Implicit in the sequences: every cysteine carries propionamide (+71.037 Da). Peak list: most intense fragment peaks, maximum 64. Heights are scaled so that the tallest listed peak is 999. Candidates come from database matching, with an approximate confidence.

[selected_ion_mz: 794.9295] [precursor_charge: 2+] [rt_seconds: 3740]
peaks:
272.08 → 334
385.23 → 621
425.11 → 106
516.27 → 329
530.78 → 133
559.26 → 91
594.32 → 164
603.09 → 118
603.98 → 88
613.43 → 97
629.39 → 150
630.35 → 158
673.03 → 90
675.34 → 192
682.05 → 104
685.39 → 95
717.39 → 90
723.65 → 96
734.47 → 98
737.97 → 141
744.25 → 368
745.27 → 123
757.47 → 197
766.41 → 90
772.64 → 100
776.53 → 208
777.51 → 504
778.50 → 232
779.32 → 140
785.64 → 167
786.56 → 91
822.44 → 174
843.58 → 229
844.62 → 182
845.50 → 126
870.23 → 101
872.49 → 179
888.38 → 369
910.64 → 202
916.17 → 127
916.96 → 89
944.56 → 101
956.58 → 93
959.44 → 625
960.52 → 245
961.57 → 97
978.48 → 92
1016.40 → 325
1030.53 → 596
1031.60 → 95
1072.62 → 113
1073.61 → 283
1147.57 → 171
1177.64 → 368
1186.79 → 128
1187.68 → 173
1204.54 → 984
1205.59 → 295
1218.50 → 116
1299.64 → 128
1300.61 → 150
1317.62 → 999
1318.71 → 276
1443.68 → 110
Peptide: LINAFASQDLMLPR (confidence 0.99)
Modified residues: none
Calculated mass: 1587.8443 Da
Matched intensity: 53%
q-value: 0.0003
Stretches of unproven order: N3-A4, P13-R14
Ion assignments: 272.08: y(2) | 385.23: y(3) | 516.27: y(4) | 629.39: y(5) | 744.25: y(6) | 872.49: y(7) | 959.44: y(8) | 1030.53: y(9) | 1177.64: y(10) | 682.05: y(12)++ | 559.26: b(5) | 630.35: b(6) | 717.39: b(7) | 1073.61: b(10) | 1204.54: b(11) | 1317.62: b(12) | 1299.64: b(12)-H2O | 1300.61: b(12)-NH3 | 745.27: y(6) isotope | 1031.60: y(9) isotope | 1205.59: b(11) isotope | 1318.71: b(12) isotope

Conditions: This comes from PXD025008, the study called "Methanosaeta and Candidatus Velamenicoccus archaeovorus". Recorded for this sample: run type: fraction series; organism: Methanosaeta and Candidatus Velamenicoccus archaeovorus (enrichment culture); material: cells; medium: methanogenic medium with limonene as carbon source; fraction: gel slice 10. Digestion: trypsin. For these measurements the instrument was LTQ Orbitrap Velos and fragmentation was done by CID. Fragment m/z values are accurate only to about 0.5.